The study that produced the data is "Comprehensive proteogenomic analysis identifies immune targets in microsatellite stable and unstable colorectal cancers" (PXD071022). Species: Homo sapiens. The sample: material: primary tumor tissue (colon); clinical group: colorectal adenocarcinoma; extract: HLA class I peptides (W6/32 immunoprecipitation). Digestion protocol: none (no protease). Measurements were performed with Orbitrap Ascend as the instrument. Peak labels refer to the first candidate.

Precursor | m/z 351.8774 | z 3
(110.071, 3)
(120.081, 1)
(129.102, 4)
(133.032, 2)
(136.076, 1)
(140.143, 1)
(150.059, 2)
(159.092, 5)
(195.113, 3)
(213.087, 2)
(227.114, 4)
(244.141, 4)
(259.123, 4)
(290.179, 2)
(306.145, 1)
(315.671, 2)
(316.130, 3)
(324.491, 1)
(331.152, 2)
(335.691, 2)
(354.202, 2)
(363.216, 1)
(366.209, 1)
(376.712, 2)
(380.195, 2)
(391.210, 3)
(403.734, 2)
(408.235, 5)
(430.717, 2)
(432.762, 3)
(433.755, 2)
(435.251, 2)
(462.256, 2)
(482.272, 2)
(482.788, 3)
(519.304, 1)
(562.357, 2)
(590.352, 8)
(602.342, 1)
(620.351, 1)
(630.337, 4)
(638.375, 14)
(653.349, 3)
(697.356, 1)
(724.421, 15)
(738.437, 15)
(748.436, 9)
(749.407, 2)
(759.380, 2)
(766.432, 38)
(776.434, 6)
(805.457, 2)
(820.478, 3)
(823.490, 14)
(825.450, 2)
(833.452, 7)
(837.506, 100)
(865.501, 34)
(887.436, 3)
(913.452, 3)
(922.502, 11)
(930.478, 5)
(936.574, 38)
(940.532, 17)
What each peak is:
462.26 → y8-NH3++
482.27 → b4
482.79 → b8++
638.38 → b5
653.35 → int. PRDRQ
738.44 → a6
749.41 → b6-NH3
766.43 → b6
837.51 → a7
865.50 → b7
940.53 → y8
Interpretation: LPRDRQVVA
How sure: 99%
PTMs: none; Formula: C45H80N16O13; Calculated monoisotopic mass: 1052.6091 Da; Precursor error: +1.2 ppm; From protein: Probable E3 ubiquitin-protein ligase HERC1 (HERC1, Q15751); Location: 736-744; Stretches of unproven order: P2-D4